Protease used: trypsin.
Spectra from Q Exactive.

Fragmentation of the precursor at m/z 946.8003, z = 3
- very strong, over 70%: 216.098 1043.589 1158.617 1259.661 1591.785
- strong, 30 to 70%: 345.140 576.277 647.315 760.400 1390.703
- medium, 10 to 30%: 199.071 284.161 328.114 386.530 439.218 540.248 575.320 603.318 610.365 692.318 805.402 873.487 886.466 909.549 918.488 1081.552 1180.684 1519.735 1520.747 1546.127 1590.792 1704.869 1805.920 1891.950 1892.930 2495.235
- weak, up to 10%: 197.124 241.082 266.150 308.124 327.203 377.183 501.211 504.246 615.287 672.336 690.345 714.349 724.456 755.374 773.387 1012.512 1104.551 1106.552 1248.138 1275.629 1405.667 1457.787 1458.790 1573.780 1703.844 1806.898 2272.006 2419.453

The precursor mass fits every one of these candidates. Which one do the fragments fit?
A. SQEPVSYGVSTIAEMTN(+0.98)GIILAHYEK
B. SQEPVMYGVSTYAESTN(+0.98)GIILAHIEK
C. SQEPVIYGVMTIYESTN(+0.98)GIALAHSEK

A, that is, SQEPVSYGVSTIAEMTN(+0.98)GIILAHYEK.

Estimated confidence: 99%
Explained peaks:
439.218  y3
576.277  y4
647.315  y5
760.400  y6
873.487  y7
1043.589  y9
1158.617  y10
1259.661  y11
1390.703  y12
1519.735  y13
1590.792  y14
1891.950  y17
216.098  b2
345.140  b3
199.071  b2-17
328.114  b3-17
266.150  PVS-18 internal
284.161  PVS internal
308.124  SYG internal
501.211  AHYE internal
504.246  PVSYG internal
603.318  PVSYGV internal
1520.747  y13 13C